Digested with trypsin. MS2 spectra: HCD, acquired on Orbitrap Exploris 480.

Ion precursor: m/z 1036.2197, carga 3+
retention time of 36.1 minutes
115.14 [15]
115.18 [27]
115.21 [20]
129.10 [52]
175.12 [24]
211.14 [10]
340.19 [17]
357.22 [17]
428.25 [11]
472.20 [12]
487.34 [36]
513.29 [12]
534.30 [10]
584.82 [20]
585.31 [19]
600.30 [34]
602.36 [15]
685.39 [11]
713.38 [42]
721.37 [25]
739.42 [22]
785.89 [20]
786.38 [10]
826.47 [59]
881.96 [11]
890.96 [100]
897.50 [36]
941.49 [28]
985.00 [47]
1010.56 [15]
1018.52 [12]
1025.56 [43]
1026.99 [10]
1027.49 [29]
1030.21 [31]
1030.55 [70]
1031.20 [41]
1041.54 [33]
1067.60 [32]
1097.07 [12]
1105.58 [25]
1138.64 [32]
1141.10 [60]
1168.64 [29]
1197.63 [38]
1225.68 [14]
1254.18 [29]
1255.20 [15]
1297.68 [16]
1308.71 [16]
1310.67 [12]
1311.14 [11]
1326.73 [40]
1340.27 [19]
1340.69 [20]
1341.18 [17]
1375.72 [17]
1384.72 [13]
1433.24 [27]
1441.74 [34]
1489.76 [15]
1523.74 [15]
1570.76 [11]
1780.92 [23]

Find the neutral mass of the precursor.
The m/z less the proton mass (1.00728), all multiplied by 3, is 3105.637 Da.

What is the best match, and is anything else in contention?
KLDAGDIIAQISTPLEGSETGGTLHDKLAR
Match probability: 0.99

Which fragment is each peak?
175.12 is y1, 211.14 is internal PL, 340.19 is b3-NH3, 357.22 is b3, 428.25 is b4, 487.34 is y4, 513.29 is b10++, 534.30 is y10++, 584.82 is y11++, 600.30 is b6, 602.36 is y5, 685.39 is a7, 713.38 is b7, 721.37 is y14++, 739.42 is y6, 785.89 is y15++, 826.47 is b8, 881.96 is y17-H2O++, 890.96 is y17++, 897.50 is b9, 941.49 is y18++, 985.00 is y19++, 1025.56 is b10, 1030.21 is precursor-H2O+++, 1030.55 is precursor-NH3+++, 1041.54 is y20++, 1067.60 is y10, 1097.07 is y21-NH3++, 1105.58 is y21++, 1138.64 is b11, 1141.10 is y22++, 1168.64 is y11, 1197.63 is y23++, 1225.68 is b12, 1254.18 is y24++, 1297.68 is y12, 1308.71 is b13-H2O, 1310.67 is b26++, 1326.73 is b13, 1375.72 is y27++, 1384.72 is y13, 1433.24 is y28++, 1441.74 is y14, 1489.76 is y29++, 1570.76 is y15, 1780.92 is y17

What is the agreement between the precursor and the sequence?
From the calculated m/z, 1036.2175, an error of +2.1 ppm follows.

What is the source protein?
Methionyl-tRNA formyltransferase (fmt, B2UQR9), residues 140 to 169.